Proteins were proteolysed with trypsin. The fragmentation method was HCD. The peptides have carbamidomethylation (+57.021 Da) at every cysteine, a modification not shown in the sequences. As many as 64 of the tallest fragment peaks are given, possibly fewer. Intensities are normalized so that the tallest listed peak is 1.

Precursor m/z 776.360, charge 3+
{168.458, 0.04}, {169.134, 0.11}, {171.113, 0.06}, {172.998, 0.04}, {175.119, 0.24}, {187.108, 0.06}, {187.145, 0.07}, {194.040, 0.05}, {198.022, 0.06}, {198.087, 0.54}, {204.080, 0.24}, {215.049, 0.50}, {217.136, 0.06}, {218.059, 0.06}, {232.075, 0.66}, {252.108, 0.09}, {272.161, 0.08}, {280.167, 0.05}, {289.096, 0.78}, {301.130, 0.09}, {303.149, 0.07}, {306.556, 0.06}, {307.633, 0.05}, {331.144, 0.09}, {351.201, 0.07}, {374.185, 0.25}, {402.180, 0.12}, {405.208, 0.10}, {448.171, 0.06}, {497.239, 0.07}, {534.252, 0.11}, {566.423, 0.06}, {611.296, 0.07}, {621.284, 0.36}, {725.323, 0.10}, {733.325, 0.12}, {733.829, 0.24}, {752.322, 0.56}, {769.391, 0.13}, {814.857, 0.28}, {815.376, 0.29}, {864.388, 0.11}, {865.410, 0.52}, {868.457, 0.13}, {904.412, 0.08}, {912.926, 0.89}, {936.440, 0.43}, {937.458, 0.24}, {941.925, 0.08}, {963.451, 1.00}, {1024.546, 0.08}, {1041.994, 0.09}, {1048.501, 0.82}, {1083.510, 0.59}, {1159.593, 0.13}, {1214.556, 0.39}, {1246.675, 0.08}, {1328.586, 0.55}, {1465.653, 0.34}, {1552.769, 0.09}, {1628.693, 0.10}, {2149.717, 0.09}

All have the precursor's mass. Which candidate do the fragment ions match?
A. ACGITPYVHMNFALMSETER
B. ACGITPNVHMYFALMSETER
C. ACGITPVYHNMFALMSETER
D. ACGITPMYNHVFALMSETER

ACGITPVYHNMFALMSETER, listed as C. Matches among the b and y ions: 18 for A, 15 for B, 21 for C and 15 for D.

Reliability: near certain, 99%
Matched peaks:
int GI: 171.113
y1: 175.119
a2: 204.080
int CG: 218.059
b2: 232.075
int HN: 252.108
int GIT: 272.161
b3: 289.096
int YH: 301.130
int CGI: 331.144
a4: 374.185
b4: 402.180
y3: 405.208
y4: 534.252
int PVYHN: 611.296
y5: 621.284
y12(2+): 733.325
y6: 752.322
y13(2+): 814.857
y14(2+): 864.388
y7: 865.410
y15-NH3(2+): 904.412
y15(2+): 912.926
y8: 936.440
y16(2+): 963.451
y18(2+): 1048.501
y9: 1083.510
y10: 1214.556
y11: 1328.586
y12: 1465.653
y13: 1628.693